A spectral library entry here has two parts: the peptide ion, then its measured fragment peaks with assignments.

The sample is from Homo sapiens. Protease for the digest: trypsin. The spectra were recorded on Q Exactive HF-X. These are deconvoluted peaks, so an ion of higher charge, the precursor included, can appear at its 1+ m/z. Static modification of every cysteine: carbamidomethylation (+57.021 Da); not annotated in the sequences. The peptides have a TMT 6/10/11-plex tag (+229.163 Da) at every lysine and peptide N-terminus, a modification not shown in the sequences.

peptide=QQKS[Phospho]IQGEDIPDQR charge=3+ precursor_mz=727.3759
(101.071 380) imm. Q | (101.100 164) | (102.055 655) imm. E |
(110.071 1421) | (112.051 360) | (112.087 385) imm. R-NH3 |
(113.071 170) | (115.087 245) | (116.071 227) |
(136.062 296) | (152.057 422) | (155.118 160) |
(157.061 240) | (157.108 215) y1-H2O | (157.133 364) |
(158.093 338) y1-NH3 | (158.130 252) | (158.136 659) |
(159.133 905) | (167.082 160) | (170.045 272) |
(171.077 190) | (175.119 2011) y1 | (175.157 310) |
(176.160 1189) | (181.061 236) | (185.056 176) |
(188.160 594) | (199.072 349) | (209.344 460) |
(213.087 348) | (225.099 253) | (226.119 174) |
(227.066 275) | (230.171 5836) intact tag | (241.082 179) |
(245.077 185) | (247.197 252) | (248.181 216) |
(268.141 322) | (269.125 251) | (285.167 476) y2-H2O |
(286.151 949) y2-NH3 | (303.178 10000) y2 | (313.244 290) |
(330.234 349) a1 | (330.271 309) | (352.247 191) |
(358.229 776) b1 | (376.276 392) | (415.287 237) |
(486.288 228) b2 | (498.231 531) y4-NH3 | (515.258 678) y4 |
(628.342 1895) y5 | (731.482 364) | (754.439 199) |
(815.551 465) a3 | (843.547 488) b3 | (845.524 586) |
(882.548 1572) | (904.562 225) | (912.568 1544) b4-H3PO4 |
(929.435 367) y8 | (930.579 403) | (932.555 366) |
(997.656 906) | (1015.666 237) | (1025.651 601) b5-H3PO4 |
(1043.662 196) | (1060.616 181) | (1126.719 271) |
(1153.711 726) b6-H3PO4 | (1170.571 173) y10 | (1171.720 338) |
(1210.732 200) b7-H3PO4 | (1297.674 573) | (1339.775 383) b8-H3PO4 |
(1357.787 206) | (1436.790 306) | (1438.782 433) |
(1454.802 5279) b9-H3PO4 | (1472.813 1586) | (1539.891 186) |
(1552.778 355) b9 | (1568.893 842) | (1586.898 343) |
(1612.919 199) | (1622.841 321) | (1762.943 300) |
(1766.876 163) | (1780.969 1560) | (1797.975 584) |
(1800.933 176) | (1906.992 580) | (1925.011 1989) |
(1943.021 698) | (2065.119 608) | (2083.139 3560) |
(2101.151 1812)
Confidence: 0.99